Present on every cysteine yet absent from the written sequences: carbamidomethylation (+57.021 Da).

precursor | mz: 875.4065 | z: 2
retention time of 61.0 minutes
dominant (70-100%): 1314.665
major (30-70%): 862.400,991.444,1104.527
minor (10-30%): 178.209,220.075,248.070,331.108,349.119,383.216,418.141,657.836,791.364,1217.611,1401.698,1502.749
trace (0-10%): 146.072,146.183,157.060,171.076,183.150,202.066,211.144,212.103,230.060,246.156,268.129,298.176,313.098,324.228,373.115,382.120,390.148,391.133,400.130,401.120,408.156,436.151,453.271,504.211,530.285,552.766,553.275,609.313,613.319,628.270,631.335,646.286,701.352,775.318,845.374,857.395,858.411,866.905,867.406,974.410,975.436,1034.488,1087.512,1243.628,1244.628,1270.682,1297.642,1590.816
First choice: CSTSPLLEACTFHRA (99%)
Mods: only the fixed ones; Monoisotopic mass: 1748.7974 Da; Bonds covered: 12 of 14; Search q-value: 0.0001
Ions assigned: 183.150 int(PL-CO), 211.144 int(PL), 220.075 a2, 230.060 b2-H2O, 246.156 y2, 248.070 b2, 298.176 int(SPL), 324.228 int(PLL), 331.108 b3-H2O, 349.119 b3, 383.216 y3, 408.156 a4, 418.141 b4-H2O, 436.151 b4, 453.271 int(PLLE), 530.285 y4, 552.766 y9²⁺, 609.313 y10²⁺, 613.319 y5-H2O, 631.335 y5, 646.286 b6, 657.836 y11²⁺, 701.352 y12²⁺, 791.364 y6, 845.374 y7-NH3, 862.400 y7, 974.410 y8-NH3, 991.444 y8, 1104.527 y9, 1217.611 y10, 1297.642 y11-NH3, 1314.665 y11, 1401.698 y12, 1502.749 y13

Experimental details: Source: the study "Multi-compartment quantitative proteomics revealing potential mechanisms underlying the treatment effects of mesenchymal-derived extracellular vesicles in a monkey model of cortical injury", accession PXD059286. The sample is from Macaca mulatta. Sample conditions: material: depleted plasma; health: cortical injury of primary motor cortex; time: 14 days after injury (before second infusion). Protein cleavage by trypsin. Instrument: Orbitrap Fusion Lumos (fragmentation by HCD).